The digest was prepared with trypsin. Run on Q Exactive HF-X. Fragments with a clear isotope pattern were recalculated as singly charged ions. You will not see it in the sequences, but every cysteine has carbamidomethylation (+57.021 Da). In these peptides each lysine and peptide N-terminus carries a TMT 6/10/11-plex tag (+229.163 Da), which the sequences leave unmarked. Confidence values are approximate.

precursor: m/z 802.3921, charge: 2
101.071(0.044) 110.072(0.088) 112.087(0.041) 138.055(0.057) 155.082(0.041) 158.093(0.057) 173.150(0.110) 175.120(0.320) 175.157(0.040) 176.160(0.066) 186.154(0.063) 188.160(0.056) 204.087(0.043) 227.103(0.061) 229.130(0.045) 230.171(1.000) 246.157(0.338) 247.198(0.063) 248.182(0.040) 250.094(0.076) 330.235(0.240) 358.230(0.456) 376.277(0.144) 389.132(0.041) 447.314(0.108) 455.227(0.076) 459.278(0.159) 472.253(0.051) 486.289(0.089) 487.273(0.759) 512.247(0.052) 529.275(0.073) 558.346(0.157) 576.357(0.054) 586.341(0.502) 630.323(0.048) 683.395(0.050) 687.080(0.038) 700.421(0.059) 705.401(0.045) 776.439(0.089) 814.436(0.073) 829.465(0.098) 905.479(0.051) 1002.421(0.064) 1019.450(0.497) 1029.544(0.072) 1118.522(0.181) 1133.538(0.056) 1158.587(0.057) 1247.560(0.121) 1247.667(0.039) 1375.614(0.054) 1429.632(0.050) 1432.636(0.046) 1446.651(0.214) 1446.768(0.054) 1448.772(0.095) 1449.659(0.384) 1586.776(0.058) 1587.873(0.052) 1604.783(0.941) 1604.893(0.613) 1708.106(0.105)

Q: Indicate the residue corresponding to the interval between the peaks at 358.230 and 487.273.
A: Measured gap 129.043 versus residue mass 129.043: a match to glutamate (E).

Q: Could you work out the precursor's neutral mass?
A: 1602.770 Da [(m/z − 1.00728) × 2].

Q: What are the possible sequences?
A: QEVPMCTGPEAR (confidence 99%)

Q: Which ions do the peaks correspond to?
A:
175.12 → y1
246.16 → y2
472.25 → y4
529.28 → y5
630.32 → y6
358.23 → b1
487.27 → b2
586.34 → b3
683.40 → b4
814.44 → b5
158.09 → y1-NH3
229.13 → y2-NH3
455.23 → y4-NH3
512.25 → y5-NH3
330.24 → a1
459.28 → a2
558.35 → a3
389.13 → int(PMC)
101.07 → immonium Q
112.09 → immonium R-NH3
230.17 → intact tag

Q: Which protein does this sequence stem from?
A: Constitutive coactivator of peroxisome proliferator-activated receptor gamma (FAM120B, Q96EK7), residues 411 to 422.